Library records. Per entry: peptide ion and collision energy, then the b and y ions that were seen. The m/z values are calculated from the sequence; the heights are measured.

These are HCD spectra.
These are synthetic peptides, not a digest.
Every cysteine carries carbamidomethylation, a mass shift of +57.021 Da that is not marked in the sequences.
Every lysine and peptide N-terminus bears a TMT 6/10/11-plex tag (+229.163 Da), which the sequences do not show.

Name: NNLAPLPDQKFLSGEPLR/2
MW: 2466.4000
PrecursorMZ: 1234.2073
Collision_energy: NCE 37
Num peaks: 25
175.119 18 y1
344.213 27 b1
385.256 34 y3
458.256 83 b2
571.340 100 b3
642.377 99 b4
658.352 10 y6
702.414 15 y10++
739.430 9 b5
771.436 8 y7
808.454 21 y12++
852.514 23 b6
905.535 3 b12++
913.522 13 y14++
918.504 9 y8
949.051 5 b13++
1005.583 3 y16++
1042.083 3 b15++
1062.604 4 y17++
1064.594 18 b8
1403.821 41 y10
1615.901 17 y12
1728.985 4 y13
1826.037 20 y14
1897.074 5 y15

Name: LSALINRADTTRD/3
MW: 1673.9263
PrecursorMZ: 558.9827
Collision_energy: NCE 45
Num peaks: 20
134.045 4 y1
290.146 6 y2
343.254 20 b1
391.194 6 y3
417.707 2 y7++
430.286 35 b2
474.728 1 y8++
492.241 52 y4
499.321 8 b7++
501.323 100 b3
587.812 2 y10++
592.353 28 b9++
607.268 11 y5
614.407 59 b4
623.331 2 y11++
642.877 3 b10++
666.847 4 y12++
678.305 15 y6
693.401 6 b11++
727.492 9 b5

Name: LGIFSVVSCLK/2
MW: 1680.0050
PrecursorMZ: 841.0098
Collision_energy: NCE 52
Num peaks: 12
343.254 49 b1
376.276 22 y1
400.276 100 b2
489.360 6 y2
513.360 36 b3
649.390 3 y3
660.428 21 b4
736.422 4 y4
747.460 19 b5
835.491 2 y5
846.529 3 b6
945.597 1 b7

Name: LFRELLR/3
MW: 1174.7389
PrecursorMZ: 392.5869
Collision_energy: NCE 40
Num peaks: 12
175.119 100 y1
288.203 27 y2
323.716 24 b3++
343.254 72 b1
343.719 3 y5++
388.237 27 b4++
401.287 28 y3
417.253 14 y6++
444.779 8 b5++
490.323 24 b2
530.330 31 y4
775.466 2 b4

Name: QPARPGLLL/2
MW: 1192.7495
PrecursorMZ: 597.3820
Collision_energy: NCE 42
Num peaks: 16
132.102 4 y1
245.186 13 y2
341.714 16 b4++
358.229 100 b1
390.240 1 b5++
418.751 6 b6++
455.282 3 b2
475.293 8 b7++
512.344 18 y5
526.319 13 b3
531.835 4 b8++
668.445 2 y6
682.420 2 b4
739.482 2 y7
836.535 57 y8
949.578 1 b7

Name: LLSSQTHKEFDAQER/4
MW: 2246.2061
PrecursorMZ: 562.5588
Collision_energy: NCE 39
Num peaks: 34
175.119 50 y1
304.162 4 y2
343.254 43 b1
432.220 6 y3
451.947 26 b8+++
456.338 50 b2
463.576 23 y9+++
494.961 20 b9+++
497.258 7 y10+++
498.787 11 b7++
503.257 89 y4
543.370 56 b3
543.984 5 b10+++
568.955 4 y12+++
582.326 28 b11+++
597.966 4 y13+++
606.005 9 b12+++
618.284 29 y5
626.330 100 y8++
630.402 43 b4
635.660 3 y14+++
648.691 6 b13+++
677.416 2 b8++
691.705 4 b14+++
694.860 68 y9++
745.383 39 y10++
758.461 35 b5
765.353 33 y6
809.413 4 y11++
852.929 6 y12++
859.509 29 b6
894.395 34 y7
896.445 11 y13++
952.987 4 y14++